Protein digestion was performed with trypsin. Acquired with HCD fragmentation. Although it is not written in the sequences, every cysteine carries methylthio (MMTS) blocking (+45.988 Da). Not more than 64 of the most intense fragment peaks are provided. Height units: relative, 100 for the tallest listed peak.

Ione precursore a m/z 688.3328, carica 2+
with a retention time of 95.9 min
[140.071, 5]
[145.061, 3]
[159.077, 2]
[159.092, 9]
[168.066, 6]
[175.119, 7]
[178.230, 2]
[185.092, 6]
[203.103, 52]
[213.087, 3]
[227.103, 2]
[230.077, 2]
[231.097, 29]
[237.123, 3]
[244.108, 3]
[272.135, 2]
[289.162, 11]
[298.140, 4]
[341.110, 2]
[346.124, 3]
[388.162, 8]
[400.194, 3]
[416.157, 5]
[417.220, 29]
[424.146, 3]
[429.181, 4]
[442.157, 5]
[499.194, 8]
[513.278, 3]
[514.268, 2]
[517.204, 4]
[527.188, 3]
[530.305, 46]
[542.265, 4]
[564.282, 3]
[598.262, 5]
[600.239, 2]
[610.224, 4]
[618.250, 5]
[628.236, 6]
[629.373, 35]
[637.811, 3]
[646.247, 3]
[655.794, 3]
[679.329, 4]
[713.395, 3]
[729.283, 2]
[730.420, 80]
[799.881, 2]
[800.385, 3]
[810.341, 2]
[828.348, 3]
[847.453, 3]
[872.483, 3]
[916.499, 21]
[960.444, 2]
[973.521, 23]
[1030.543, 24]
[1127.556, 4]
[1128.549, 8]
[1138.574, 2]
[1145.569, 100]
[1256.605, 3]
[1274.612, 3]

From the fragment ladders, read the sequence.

Converting the precursor at m/z 688.3328 (2+) to neutral mass gives 1374.651 Da.

Series: y; read from: C-terminus; start: water plus a proton (19.018):
y1 175.119: +156.101 = R
y2 289.162: +114.043 = N
y3 417.220: +128.058 = Q
y4 530.305: +113.085 = L/I
y5 629.373: +99.068 = V
y6 730.420: +101.047 = T
y7 916.499: +186.079 = W
y8 973.521: +57.022 = G
y9 1030.543: +57.022 = G
y10 1145.569: +115.026 = perhaps D
y11 1274.612: +129.043 = E
Subtract the last y ion from the whole peptide (MH+): 101.05 = T

b series, read from the N-terminus, starting from a proton (1.007):
b2 231.097: +230.090 = possibly E + T, or M + V
b3 346.124: +115.027 = perhaps D
b? 646.247: +300.123 = possibly H + Y, or N + W

Reading, N- to C-terminus: TE[gap 115.027]GGWTVLQNR (unresolved stretches are given as masses). L is written for L/I.

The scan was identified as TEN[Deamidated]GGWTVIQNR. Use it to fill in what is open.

115.027 Da is N[Deamidated], whose residues add up to 115.027.
Whole peptide: calculated 1374.653 Da, measured 1374.651.

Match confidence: 99%
Peak assignments: {"y10": 1145.569, "y6": 730.420, "a2": 203.103, "y4": 530.305, "y5": 629.373, "y3": 417.220, "b2": 231.097, "y9": 1030.543, "y8": 973.521, "y7": 916.499, "y2": 289.162, "Imm-W": 159.092, "y10-NH3": 1128.549, "y1": 175.119, "b6-H2O": 628.236, "internal N[Deamidated]GGW": 416.157, "b5-H2O": 442.157, "a6": 618.250, "y10-H2O": 1127.556, "p-H2O²⁺": 679.329, "b2-H2O": 213.087, "y4-NH3": 513.278, "b3": 346.124, "b8-H2O": 828.348, "y3-NH3": 400.194, "b6": 646.247, "y11-H2O": 1256.605, "y10-H2O²⁺": 564.282, "y6-NH3": 713.395, "internal GW": 244.108, "y11²⁺": 637.811, "y11": 1274.612, "internal N[Deamidated]GG": 230.077, "b7-H2O": 729.283, "y2-NH3": 272.135}